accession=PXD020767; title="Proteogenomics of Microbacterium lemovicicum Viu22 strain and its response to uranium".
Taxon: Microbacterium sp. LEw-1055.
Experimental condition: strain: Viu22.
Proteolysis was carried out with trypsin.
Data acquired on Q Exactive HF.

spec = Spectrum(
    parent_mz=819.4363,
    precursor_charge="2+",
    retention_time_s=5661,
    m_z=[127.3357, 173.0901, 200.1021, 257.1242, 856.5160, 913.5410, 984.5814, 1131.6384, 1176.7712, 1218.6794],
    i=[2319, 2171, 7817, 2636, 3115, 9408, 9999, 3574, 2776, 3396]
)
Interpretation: AQGYSFAGPVSIALTR
Conf.: 90%
Formula: C74H116N20O22; Bonds covered: 7 of 15
Peak assignments: 200.1021 is b2; 257.1242 is b3; 856.5160 is y8; 913.5410 is y9; 984.5814 is y10; 1131.6384 is y11; 1218.6794 is y12